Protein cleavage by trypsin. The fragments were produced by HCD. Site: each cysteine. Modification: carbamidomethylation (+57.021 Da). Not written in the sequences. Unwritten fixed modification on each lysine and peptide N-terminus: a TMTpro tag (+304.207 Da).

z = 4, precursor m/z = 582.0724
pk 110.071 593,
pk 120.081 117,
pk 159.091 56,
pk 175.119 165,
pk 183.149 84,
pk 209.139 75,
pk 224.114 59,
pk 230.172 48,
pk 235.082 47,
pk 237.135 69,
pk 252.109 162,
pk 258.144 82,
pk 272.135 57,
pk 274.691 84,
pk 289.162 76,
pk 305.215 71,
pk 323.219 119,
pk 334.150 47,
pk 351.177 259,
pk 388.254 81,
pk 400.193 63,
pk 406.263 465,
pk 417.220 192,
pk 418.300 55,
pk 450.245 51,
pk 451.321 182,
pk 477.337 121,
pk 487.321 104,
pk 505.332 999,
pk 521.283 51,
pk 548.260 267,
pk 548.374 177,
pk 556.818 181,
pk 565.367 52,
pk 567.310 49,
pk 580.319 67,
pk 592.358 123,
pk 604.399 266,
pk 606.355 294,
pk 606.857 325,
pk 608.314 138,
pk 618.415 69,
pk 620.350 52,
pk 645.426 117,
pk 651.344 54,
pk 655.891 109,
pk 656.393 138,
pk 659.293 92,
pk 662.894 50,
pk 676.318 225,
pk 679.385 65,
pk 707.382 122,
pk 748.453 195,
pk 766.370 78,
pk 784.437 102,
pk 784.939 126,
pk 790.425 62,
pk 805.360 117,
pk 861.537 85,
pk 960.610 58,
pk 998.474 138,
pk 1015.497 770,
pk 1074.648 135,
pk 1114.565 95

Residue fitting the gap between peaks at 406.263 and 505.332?
A difference of 99.069 is observed; it matches valine (V), residue mass 99.068.

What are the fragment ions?
175.119 (y1) | 289.162 (y2) | 417.220 (y3) | 548.260 (y4) | 676.318 (y5) | 805.360 (y6) | 1015.497 (y8) | 1114.565 (y9) | 406.263 (b1) | 505.332 (b2) | 604.399 (b3) | 748.453 (b5) | 861.537 (b6) | 960.610 (b7) | 1074.648 (b8) | 606.355 (b9(2+)) | 655.891 (b10(2+)) | 272.135 (y2-NH3) | 400.193 (y3-NH3) | 659.293 (y5-NH3) | 998.474 (y8-NH3) | 487.321 (b2-H2O) | 477.337 (a2) | 209.139 (int. HV-CO) | 224.114 (int. NH-CO) | 237.135 (int. HV) | 252.109 (int. NH) | 258.144 (int. SGL) | 351.177 (int. VNH) | 450.245 (int. VNHV) | 110.071 (immonium H) | 305.215 (tag ion) | 606.857 (b9(2+) 13C) | 656.393 (b10(2+) 13C)

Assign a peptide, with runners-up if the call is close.
TVVSGLVNHVPLEQMQNR, confident

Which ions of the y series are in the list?
y1, y2, y3, y4, y5, y6, y8 and y9.

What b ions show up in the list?
b1, b2, b3, b5, b6, b7, b8, b9 and b10.